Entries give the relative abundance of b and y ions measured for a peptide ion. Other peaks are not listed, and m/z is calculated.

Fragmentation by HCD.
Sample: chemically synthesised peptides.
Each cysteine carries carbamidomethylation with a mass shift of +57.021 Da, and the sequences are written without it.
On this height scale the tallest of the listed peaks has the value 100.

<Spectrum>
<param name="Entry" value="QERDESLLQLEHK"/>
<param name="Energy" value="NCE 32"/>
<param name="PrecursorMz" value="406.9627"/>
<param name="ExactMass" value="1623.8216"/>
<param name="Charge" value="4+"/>
<data>
<ion mass="147.113" rel="69" annotation="y1"/>
<ion mass="207.111" rel="15" annotation="y3^2"/>
<ion mass="263.653" rel="8" annotation="y4^2"/>
<ion mass="284.172" rel="100" annotation="y2"/>
<ion mass="294.180" rel="7" annotation="y7^3"/>
<ion mass="327.682" rel="8" annotation="y5^2"/>
<ion mass="384.224" rel="32" annotation="y6^2"/>
<ion mass="413.214" rel="27" annotation="y3"/>
<ion mass="414.210" rel="7" annotation="b3"/>
<ion mass="440.766" rel="11" annotation="y7^2"/>
<ion mass="484.282" rel="8" annotation="y8^2"/>
<ion mass="486.243" rel="5" annotation="b8^2"/>
<ion mass="526.298" rel="82" annotation="y4"/>
<ion mass="529.237" rel="5" annotation="b4"/>
<ion mass="654.357" rel="46" annotation="y5"/>
<ion mass="658.279" rel="10" annotation="b5"/>
<ion mass="745.311" rel="38" annotation="b6"/>
<ion mass="767.441" rel="25" annotation="y6"/>
<ion mass="858.395" rel="29" annotation="b7"/>
</data>
</Spectrum>

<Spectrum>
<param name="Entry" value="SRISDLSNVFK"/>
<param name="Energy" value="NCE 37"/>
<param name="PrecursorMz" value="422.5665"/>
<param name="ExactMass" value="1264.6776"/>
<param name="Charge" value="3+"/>
<data>
<ion mass="147.113" rel="15" annotation="y1"/>
<ion mass="222.632" rel="2" annotation="b4^2"/>
<ion mass="244.140" rel="14" annotation="b2"/>
<ion mass="294.181" rel="30" annotation="y2"/>
<ion mass="357.224" rel="5" annotation="b3"/>
<ion mass="380.203" rel="1" annotation="b7^2"/>
<ion mass="393.250" rel="6" annotation="y3"/>
<ion mass="444.257" rel="7" annotation="b4"/>
<ion mass="507.293" rel="7" annotation="y4"/>
<ion mass="559.283" rel="100" annotation="b5"/>
<ion mass="560.293" rel="22" annotation="b10^2"/>
<ion mass="594.325" rel="17" annotation="y5"/>
<ion mass="672.367" rel="8" annotation="b6"/>
<ion mass="759.400" rel="1" annotation="b7"/>
<ion mass="873.442" rel="2" annotation="b8"/>
</data>
</Spectrum>

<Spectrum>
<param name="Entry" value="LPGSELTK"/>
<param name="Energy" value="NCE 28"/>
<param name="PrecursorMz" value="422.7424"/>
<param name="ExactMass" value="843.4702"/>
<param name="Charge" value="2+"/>
<data>
<ion mass="147.113" rel="3" annotation="y1"/>
<ion mass="211.144" rel="3" annotation="b2"/>
<ion mass="248.160" rel="1" annotation="y2"/>
<ion mass="268.166" rel="1" annotation="b3"/>
<ion mass="361.245" rel="1" annotation="y3"/>
<ion mass="366.200" rel="100" annotation="y7^2"/>
<ion mass="484.240" rel="1" annotation="b5"/>
<ion mass="490.287" rel="1" annotation="y4"/>
<ion mass="577.319" rel="1" annotation="y5"/>
<ion mass="597.324" rel="1" annotation="b6"/>
<ion mass="634.341" rel="17" annotation="y6"/>
<ion mass="698.372" rel="1" annotation="b7"/>
<ion mass="731.393" rel="22" annotation="y7"/>
</data>
</Spectrum>

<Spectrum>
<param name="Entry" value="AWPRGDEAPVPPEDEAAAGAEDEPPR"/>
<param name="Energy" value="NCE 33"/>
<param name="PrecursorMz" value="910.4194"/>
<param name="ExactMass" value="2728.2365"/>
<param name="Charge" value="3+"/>
<data>
<ion mass="175.119" rel="15" annotation="y1"/>
<ion mass="369.224" rel="59" annotation="y3"/>
<ion mass="498.267" rel="42" annotation="y4"/>
<ion mass="637.320" rel="12" annotation="b12^2"/>
<ion mass="683.326" rel="19" annotation="b6"/>
<ion mass="812.369" rel="25" annotation="b7"/>
<ion mass="813.374" rel="19" annotation="y7"/>
<ion mass="825.866" rel="98" annotation="y16^2"/>
<ion mass="870.395" rel="48" annotation="y8"/>
<ion mass="883.406" rel="21" annotation="b8"/>
<ion mass="941.432" rel="29" annotation="y9"/>
<ion mass="1012.469" rel="36" annotation="y10"/>
<ion mass="1079.527" rel="100" annotation="b10"/>
<ion mass="1083.506" rel="18" annotation="y11"/>
<ion mass="1212.549" rel="13" annotation="y12"/>
<ion mass="1553.671" rel="14" annotation="y15"/>
</data>
</Spectrum>

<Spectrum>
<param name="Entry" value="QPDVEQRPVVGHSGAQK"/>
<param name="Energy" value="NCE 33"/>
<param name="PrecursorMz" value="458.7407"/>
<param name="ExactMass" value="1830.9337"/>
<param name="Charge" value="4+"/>
<data>
<ion mass="147.113" rel="36" annotation="y1"/>
<ion mass="226.119" rel="3" annotation="b2"/>
<ion mass="275.171" rel="7" annotation="y2"/>
<ion mass="314.164" rel="19" annotation="y6^2"/>
<ion mass="342.675" rel="11" annotation="y7^2"/>
<ion mass="346.208" rel="6" annotation="y3"/>
<ion mass="379.216" rel="3" annotation="y11^3"/>
<ion mass="392.209" rel="4" annotation="y8^2"/>
<ion mass="403.230" rel="22" annotation="y4"/>
<ion mass="421.902" rel="20" annotation="y12^3"/>
<ion mass="448.234" rel="3" annotation="b12^3"/>
<ion mass="464.916" rel="27" annotation="y13^3"/>
<ion mass="490.262" rel="100" annotation="y5"/>
<ion mass="497.939" rel="8" annotation="y14^3"/>
<ion mass="519.930" rel="12" annotation="b15^3"/>
<ion mass="536.281" rel="11" annotation="y15^3"/>
<ion mass="562.617" rel="5" annotation="b16^3"/>
<ion mass="568.320" rel="8" annotation="y11^2"/>
<ion mass="627.321" rel="9" annotation="y6"/>
<ion mass="632.349" rel="14" annotation="y12^2"/>
<ion mass="684.342" rel="29" annotation="y7"/>
<ion mass="696.871" rel="32" annotation="y13^2"/>
<ion mass="783.411" rel="7" annotation="y8"/>
<ion mass="803.918" rel="3" annotation="y15^2"/>
<ion mass="979.532" rel="3" annotation="y10"/>
</data>
</Spectrum>

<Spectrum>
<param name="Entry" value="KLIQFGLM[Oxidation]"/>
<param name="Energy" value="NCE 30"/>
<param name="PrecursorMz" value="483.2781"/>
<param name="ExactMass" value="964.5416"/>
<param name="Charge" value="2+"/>
<data>
<ion mass="166.053" rel="100" annotation="y1"/>
<ion mass="242.186" rel="5" annotation="b2"/>
<ion mass="279.137" rel="15" annotation="y2"/>
<ion mass="315.702" rel="1" annotation="b5^2"/>
<ion mass="336.159" rel="13" annotation="y3"/>
<ion mass="344.213" rel="3" annotation="b6^2"/>
<ion mass="355.270" rel="16" annotation="b3"/>
<ion mass="483.227" rel="25" annotation="y4"/>
<ion mass="483.329" rel="7" annotation="b4"/>
<ion mass="611.286" rel="7" annotation="y5"/>
<ion mass="630.397" rel="7" annotation="b5"/>
<ion mass="687.419" rel="13" annotation="b6"/>
<ion mass="724.370" rel="2" annotation="y6"/>
<ion mass="800.503" rel="31" annotation="b7"/>
<ion mass="837.454" rel="1" annotation="y7"/>
</data>
</Spectrum>

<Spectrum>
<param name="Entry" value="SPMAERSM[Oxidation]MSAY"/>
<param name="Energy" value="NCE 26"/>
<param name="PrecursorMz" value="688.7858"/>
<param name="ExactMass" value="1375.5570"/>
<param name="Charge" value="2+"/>
<data>
<ion mass="182.081" rel="100" annotation="y1"/>
<ion mass="185.092" rel="42" annotation="b2"/>
<ion mass="253.118" rel="62" annotation="y2"/>
<ion mass="316.133" rel="21" annotation="b3"/>
<ion mass="340.150" rel="19" annotation="y3"/>
<ion mass="380.176" rel="2" annotation="b7^2"/>
<ion mass="387.170" rel="27" annotation="b4"/>
<ion mass="453.694" rel="45" annotation="b8^2"/>
<ion mass="471.191" rel="15" annotation="y4"/>
<ion mass="516.212" rel="10" annotation="b5"/>
<ion mass="519.214" rel="63" annotation="b9^2"/>
<ion mass="562.730" rel="93" annotation="b10^2"/>
<ion mass="596.743" rel="4" annotation="y10^2"/>
<ion mass="598.249" rel="64" annotation="b11^2"/>
<ion mass="645.270" rel="44" annotation="y11^2"/>
<ion mass="672.313" rel="20" annotation="b6"/>
<ion mass="705.258" rel="3" annotation="y6"/>
<ion mass="759.345" rel="10" annotation="b7"/>
<ion mass="861.359" rel="20" annotation="y7"/>
<ion mass="906.381" rel="51" annotation="b8"/>
<ion mass="990.402" rel="50" annotation="y8"/>
<ion mass="1037.421" rel="66" annotation="b9"/>
<ion mass="1061.439" rel="79" annotation="y9"/>
<ion mass="1124.453" rel="69" annotation="b10"/>
<ion mass="1192.479" rel="57" annotation="y10"/>
<ion mass="1195.490" rel="60" annotation="b11"/>
</data>
</Spectrum>

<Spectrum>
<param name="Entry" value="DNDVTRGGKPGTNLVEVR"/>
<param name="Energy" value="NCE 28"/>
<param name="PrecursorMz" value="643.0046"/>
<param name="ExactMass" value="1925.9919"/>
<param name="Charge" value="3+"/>
<data>
<ion mass="175.119" rel="23" annotation="y1"/>
<ion mass="230.077" rel="11" annotation="b2"/>
<ion mass="274.187" rel="94" annotation="y2"/>
<ion mass="345.104" rel="26" annotation="b3"/>
<ion mass="403.230" rel="6" annotation="y3"/>
<ion mass="492.777" rel="100" annotation="y9^2"/>
<ion mass="502.298" rel="23" annotation="y4"/>
<ion mass="520.760" rel="5" annotation="b10^2"/>
<ion mass="549.270" rel="5" annotation="b11^2"/>
<ion mass="613.846" rel="6" annotation="y12^2"/>
<ion mass="615.382" rel="20" annotation="y5"/>
<ion mass="691.897" rel="5" annotation="y13^2"/>
<ion mass="713.358" rel="12" annotation="b14^2"/>
<ion mass="729.425" rel="18" annotation="y6"/>
<ion mass="742.421" rel="12" annotation="y14^2"/>
<ion mass="762.892" rel="9" annotation="b15^2"/>
<ion mass="815.364" rel="8" annotation="b8"/>
<ion mass="827.413" rel="61" annotation="b16^2"/>
<ion mass="830.473" rel="16" annotation="y7"/>
<ion mass="849.468" rel="18" annotation="y16^2"/>
<ion mass="876.947" rel="11" annotation="b17^2"/>
<ion mass="887.495" rel="20" annotation="y8"/>
<ion mass="943.459" rel="48" annotation="b9"/>
<ion mass="984.547" rel="31" annotation="y9"/>
</data>
</Spectrum>

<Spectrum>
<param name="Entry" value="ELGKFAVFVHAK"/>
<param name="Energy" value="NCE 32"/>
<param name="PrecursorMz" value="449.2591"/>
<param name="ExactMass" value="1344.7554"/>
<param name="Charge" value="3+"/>
<data>
<ion mass="147.113" rel="5" annotation="y1"/>
<ion mass="178.108" rel="4" annotation="y3^2"/>
<ion mass="218.150" rel="21" annotation="y2"/>
<ion mass="227.642" rel="5" annotation="y4^2"/>
<ion mass="243.134" rel="3" annotation="b2"/>
<ion mass="301.176" rel="19" annotation="y5^2"/>
<ion mass="350.711" rel="4" annotation="y6^2"/>
<ion mass="355.209" rel="81" annotation="y3"/>
<ion mass="428.250" rel="2" annotation="b4"/>
<ion mass="454.277" rel="51" annotation="y4"/>
<ion mass="459.763" rel="1" annotation="y8^2"/>
<ion mass="523.811" rel="2" annotation="y9^2"/>
<ion mass="552.322" rel="8" annotation="y10^2"/>
<ion mass="575.319" rel="2" annotation="b5"/>
<ion mass="601.346" rel="100" annotation="y5"/>
<ion mass="608.864" rel="2" annotation="y11^2"/>
<ion mass="646.356" rel="7" annotation="b6"/>
<ion mass="700.414" rel="23" annotation="y6"/>
<ion mass="745.424" rel="2" annotation="b7"/>
<ion mass="771.451" rel="12" annotation="y7"/>
<ion mass="892.493" rel="1" annotation="b8"/>
<ion mass="918.520" rel="13" annotation="y8"/>
<ion mass="991.561" rel="1" annotation="b9"/>
</data>
</Spectrum>

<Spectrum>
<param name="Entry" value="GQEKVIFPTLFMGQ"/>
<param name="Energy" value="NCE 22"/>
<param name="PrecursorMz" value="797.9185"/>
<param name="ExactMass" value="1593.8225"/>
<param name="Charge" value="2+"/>
<data>
<ion mass="147.076" rel="21" annotation="y1"/>
<ion mass="186.087" rel="5" annotation="b2"/>
<ion mass="204.098" rel="39" annotation="y2"/>
<ion mass="315.130" rel="4" annotation="b3"/>
<ion mass="335.138" rel="38" annotation="y3"/>
<ion mass="443.225" rel="4" annotation="b4"/>
<ion mass="482.207" rel="31" annotation="y4"/>
<ion mass="500.777" rel="1" annotation="b9^2"/>
<ion mass="542.293" rel="14" annotation="b5"/>
<ion mass="557.319" rel="15" annotation="b10^2"/>
<ion mass="595.291" rel="8" annotation="y5"/>
<ion mass="630.853" rel="37" annotation="b11^2"/>
<ion mass="655.377" rel="73" annotation="b6"/>
<ion mass="696.373" rel="17" annotation="b12^2"/>
<ion mass="705.378" rel="1" annotation="y12^2"/>
<ion mass="724.884" rel="12" annotation="b13^2"/>
<ion mass="793.391" rel="94" annotation="y7"/>
<ion mass="802.446" rel="100" annotation="b7"/>
<ion mass="899.499" rel="2" annotation="b8"/>
<ion mass="940.460" rel="59" annotation="y8"/>
<ion mass="1000.546" rel="9" annotation="b9"/>
<ion mass="1053.544" rel="5" annotation="y9"/>
<ion mass="1113.630" rel="35" annotation="b10"/>
<ion mass="1152.612" rel="2" annotation="y10"/>
<ion mass="1260.699" rel="31" annotation="b11"/>
<ion mass="1391.739" rel="16" annotation="b12"/>
<ion mass="1448.761" rel="11" annotation="b13"/>
</data>
</Spectrum>

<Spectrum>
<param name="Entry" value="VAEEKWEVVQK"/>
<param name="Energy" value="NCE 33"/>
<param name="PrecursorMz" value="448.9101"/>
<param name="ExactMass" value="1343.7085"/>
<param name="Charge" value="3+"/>
<data>
<ion mass="147.113" rel="100" annotation="y1"/>
<ion mass="171.113" rel="70" annotation="b2"/>
<ion mass="275.171" rel="28" annotation="y2"/>
<ion mass="374.240" rel="30" annotation="y3"/>
<ion mass="458.766" rel="23" annotation="y7^2"/>
<ion mass="473.308" rel="19" annotation="y4"/>
<ion mass="523.287" rel="14" annotation="y8^2"/>
<ion mass="587.809" rel="21" annotation="y9^2"/>
<ion mass="602.351" rel="32" annotation="y5"/>
<ion mass="623.327" rel="77" annotation="y10^2"/>
<ion mass="743.372" rel="9" annotation="b6"/>
<ion mass="788.430" rel="67" annotation="y6"/>
<ion mass="872.415" rel="22" annotation="b7"/>
<ion mass="916.525" rel="13" annotation="y7"/>
<ion mass="971.483" rel="21" annotation="b8"/>
</data>
</Spectrum>

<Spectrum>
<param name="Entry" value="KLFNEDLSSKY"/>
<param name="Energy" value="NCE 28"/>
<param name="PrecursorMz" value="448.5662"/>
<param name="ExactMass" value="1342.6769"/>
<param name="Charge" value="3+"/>
<data>
<ion mass="182.081" rel="7" annotation="y1"/>
<ion mass="199.108" rel="1" annotation="y3^2"/>
<ion mass="242.186" rel="10" annotation="b2"/>
<ion mass="242.624" rel="7" annotation="y4^2"/>
<ion mass="299.166" rel="6" annotation="y5^2"/>
<ion mass="310.176" rel="21" annotation="y2"/>
<ion mass="316.674" rel="4" annotation="b5^2"/>
<ion mass="374.187" rel="3" annotation="b6^2"/>
<ion mass="389.255" rel="15" annotation="b3"/>
<ion mass="397.208" rel="32" annotation="y3"/>
<ion mass="421.201" rel="1" annotation="y7^2"/>
<ion mass="474.245" rel="1" annotation="b8^2"/>
<ion mass="484.240" rel="100" annotation="y4"/>
<ion mass="503.298" rel="13" annotation="b4"/>
<ion mass="551.756" rel="1" annotation="y9^2"/>
<ion mass="581.809" rel="1" annotation="b10^2"/>
<ion mass="597.324" rel="28" annotation="y5"/>
<ion mass="632.340" rel="16" annotation="b5"/>
<ion mass="712.351" rel="12" annotation="y6"/>
<ion mass="747.367" rel="73" annotation="b6"/>
<ion mass="841.394" rel="1" annotation="y7"/>
<ion mass="860.451" rel="4" annotation="b7"/>
<ion mass="1034.515" rel="1" annotation="b9"/>
</data>
</Spectrum>

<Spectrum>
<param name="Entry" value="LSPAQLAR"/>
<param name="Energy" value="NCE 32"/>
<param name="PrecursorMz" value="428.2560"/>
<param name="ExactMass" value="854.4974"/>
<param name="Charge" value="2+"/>
<data>
<ion mass="175.119" rel="13" annotation="y1"/>
<ion mass="201.123" rel="17" annotation="b2"/>
<ion mass="244.153" rel="1" annotation="y4^2"/>
<ion mass="246.156" rel="8" annotation="y2"/>
<ion mass="279.672" rel="2" annotation="y5^2"/>
<ion mass="328.198" rel="97" annotation="y6^2"/>
<ion mass="359.240" rel="20" annotation="y3"/>
<ion mass="371.714" rel="6" annotation="y7^2"/>
<ion mass="487.299" rel="62" annotation="y4"/>
<ion mass="497.272" rel="1" annotation="b5"/>
<ion mass="558.336" rel="88" annotation="y5"/>
<ion mass="655.389" rel="100" annotation="y6"/>
<ion mass="742.421" rel="13" annotation="y7"/>
</data>
</Spectrum>

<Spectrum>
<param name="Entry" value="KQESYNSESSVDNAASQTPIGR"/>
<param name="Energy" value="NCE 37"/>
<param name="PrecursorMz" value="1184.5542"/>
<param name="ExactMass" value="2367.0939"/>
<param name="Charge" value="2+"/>
<data>
<ion mass="175.119" rel="36" annotation="y1"/>
<ion mass="232.140" rel="29" annotation="y2"/>
<ion mass="257.161" rel="42" annotation="b2"/>
<ion mass="442.277" rel="100" annotation="y4"/>
<ion mass="543.325" rel="34" annotation="y5"/>
<ion mass="636.299" rel="25" annotation="b5"/>
<ion mass="758.416" rel="37" annotation="y7"/>
<ion mass="829.453" rel="42" annotation="y8"/>
<ion mass="1014.533" rel="75" annotation="y10"/>
<ion mass="1129.560" rel="35" annotation="y11"/>
<ion mass="1228.628" rel="27" annotation="y12"/>
<ion mass="1315.660" rel="25" annotation="y13"/>
<ion mass="1402.692" rel="36" annotation="y14"/>
</data>
</Spectrum>